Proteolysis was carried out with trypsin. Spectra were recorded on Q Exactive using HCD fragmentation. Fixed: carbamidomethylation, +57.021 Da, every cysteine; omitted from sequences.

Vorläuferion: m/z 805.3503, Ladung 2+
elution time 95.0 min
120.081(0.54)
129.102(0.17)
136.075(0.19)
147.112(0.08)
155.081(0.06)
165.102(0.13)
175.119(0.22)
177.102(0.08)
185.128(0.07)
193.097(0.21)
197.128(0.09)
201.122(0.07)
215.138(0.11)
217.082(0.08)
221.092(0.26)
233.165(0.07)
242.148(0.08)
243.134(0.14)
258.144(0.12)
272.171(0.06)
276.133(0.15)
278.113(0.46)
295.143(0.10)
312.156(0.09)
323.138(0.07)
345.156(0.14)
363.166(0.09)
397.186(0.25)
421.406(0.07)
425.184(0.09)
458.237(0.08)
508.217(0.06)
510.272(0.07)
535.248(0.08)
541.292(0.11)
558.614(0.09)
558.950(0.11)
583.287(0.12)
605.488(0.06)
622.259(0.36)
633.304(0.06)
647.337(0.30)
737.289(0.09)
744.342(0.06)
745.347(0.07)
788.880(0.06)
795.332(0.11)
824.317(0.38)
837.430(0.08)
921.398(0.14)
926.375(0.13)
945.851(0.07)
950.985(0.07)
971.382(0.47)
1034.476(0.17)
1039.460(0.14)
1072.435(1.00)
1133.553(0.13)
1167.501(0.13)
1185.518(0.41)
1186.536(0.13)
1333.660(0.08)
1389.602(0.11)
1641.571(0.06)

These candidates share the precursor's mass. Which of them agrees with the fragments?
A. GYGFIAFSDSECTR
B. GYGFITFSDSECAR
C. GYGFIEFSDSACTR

B, which is GYGFITFSDSECAR.

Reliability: 99%
Annotation: y1 175.12, y5 622.26, y6 737.29, y7 824.32, y8 971.38, y9 1072.44, y10 1185.52, y12 1389.60, b2 221.09, b3 278.11, b4 425.18, y10-H2O 1167.50, a2 193.10, a4 397.19, int IT-H2O 197.13, int IT 215.14, int SE 217.08, F immonium 120.08, Y immonium 136.08